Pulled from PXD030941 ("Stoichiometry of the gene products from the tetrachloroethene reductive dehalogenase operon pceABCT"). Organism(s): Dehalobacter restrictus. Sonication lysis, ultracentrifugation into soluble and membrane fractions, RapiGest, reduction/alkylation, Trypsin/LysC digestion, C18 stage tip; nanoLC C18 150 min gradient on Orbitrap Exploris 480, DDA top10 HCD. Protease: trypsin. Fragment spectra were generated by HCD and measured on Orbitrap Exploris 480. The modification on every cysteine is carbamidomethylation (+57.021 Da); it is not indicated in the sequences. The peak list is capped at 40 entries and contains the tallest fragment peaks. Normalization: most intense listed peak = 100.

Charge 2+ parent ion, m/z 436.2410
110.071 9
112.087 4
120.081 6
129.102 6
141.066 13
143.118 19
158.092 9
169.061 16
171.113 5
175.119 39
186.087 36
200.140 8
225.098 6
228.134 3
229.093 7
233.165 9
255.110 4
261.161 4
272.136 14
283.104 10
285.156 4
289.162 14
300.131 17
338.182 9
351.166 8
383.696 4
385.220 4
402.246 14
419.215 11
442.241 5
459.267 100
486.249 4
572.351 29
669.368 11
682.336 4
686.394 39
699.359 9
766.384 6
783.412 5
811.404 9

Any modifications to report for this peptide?
No, nothing to report.

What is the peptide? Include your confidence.
ANNLGINR 99%

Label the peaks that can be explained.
{"y(1) +R": 175.119, "y(2) +N": 289.162, "y(3) +I": 402.246, "y(4) +G": 459.267, "y(5) +L": 572.351, "y(6) +N": 686.394, "b(2) +AN": 186.087, "b(3) +N": 300.131, "y(3)-NH3": 385.220, "y(4)-NH3": 442.241, "y(6)-NH3": 669.368, "y(7)-NH3": 783.412, "b(2)-NH3": 169.061, "b(3)-NH3": 283.104, "a(2)": 158.092, "a(3)": 272.136, "int LG-CO": 143.118, "int LG": 171.113, "int NL-CO": 200.140, "int NL": 228.134, "int NN": 229.093, "int NLG": 285.156, "Imm-R-NH3": 112.087}